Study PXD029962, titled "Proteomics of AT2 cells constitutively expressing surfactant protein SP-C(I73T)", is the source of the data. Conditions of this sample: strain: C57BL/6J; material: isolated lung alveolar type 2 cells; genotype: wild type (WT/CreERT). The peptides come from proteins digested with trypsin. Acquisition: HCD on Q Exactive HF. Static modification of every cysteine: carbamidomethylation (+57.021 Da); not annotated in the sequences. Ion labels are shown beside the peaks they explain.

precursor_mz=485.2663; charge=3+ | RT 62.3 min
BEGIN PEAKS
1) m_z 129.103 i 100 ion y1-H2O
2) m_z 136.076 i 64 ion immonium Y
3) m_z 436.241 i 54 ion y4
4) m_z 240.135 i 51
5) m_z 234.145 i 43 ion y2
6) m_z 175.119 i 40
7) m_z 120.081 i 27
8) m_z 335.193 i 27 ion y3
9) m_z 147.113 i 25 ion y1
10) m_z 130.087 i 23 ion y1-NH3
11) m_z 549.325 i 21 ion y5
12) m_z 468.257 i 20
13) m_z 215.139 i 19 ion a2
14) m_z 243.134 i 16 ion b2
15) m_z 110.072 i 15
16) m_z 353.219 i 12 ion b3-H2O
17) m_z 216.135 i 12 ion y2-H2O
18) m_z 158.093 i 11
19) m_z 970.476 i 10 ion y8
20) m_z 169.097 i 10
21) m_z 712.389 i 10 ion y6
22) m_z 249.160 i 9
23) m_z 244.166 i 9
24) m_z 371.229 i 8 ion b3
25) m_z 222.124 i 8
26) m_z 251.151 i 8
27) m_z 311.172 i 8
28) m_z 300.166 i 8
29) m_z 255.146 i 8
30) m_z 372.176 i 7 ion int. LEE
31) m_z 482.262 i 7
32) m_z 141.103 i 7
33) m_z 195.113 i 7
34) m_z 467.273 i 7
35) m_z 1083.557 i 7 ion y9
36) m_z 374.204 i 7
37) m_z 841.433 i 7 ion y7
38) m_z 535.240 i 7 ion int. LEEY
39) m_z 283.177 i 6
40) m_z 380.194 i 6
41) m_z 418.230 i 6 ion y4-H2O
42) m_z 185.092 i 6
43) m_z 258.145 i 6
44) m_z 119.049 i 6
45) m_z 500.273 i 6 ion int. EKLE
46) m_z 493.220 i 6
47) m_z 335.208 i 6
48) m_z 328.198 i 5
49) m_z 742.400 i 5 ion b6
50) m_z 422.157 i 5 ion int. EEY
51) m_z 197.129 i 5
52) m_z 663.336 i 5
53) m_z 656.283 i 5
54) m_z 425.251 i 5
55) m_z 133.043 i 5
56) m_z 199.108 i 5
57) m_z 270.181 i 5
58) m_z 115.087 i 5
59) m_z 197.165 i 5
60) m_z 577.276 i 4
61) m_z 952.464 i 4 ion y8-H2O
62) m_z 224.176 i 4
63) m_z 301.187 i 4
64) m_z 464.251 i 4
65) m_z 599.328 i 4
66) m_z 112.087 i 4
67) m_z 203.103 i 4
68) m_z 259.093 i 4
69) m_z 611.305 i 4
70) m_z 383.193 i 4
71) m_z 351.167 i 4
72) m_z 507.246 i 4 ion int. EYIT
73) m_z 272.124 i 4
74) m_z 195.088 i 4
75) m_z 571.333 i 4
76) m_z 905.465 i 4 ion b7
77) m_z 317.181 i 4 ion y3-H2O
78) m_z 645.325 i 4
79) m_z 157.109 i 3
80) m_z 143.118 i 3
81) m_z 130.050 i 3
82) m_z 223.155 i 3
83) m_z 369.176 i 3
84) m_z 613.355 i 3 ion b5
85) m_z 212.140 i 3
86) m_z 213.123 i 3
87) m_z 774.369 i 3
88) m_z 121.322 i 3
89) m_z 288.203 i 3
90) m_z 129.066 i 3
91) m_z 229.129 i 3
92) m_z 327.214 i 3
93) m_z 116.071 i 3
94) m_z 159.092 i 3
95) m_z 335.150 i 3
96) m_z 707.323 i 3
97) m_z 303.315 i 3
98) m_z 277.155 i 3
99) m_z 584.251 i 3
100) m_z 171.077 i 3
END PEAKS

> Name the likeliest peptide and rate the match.
IEKLEEYITTSK
ID confidence: 0.99

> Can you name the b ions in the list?
b2, b3, b5, b6 and b7.

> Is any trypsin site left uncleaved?
Count: 1. Location: after K3.

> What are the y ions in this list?
y1, y2, y3, y4, y5, y6, y7, y8 and y9.

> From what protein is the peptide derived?
Structural maintenance of chromosomes protein 1A (Smc1a, Q9CU62), residues 435 to 446.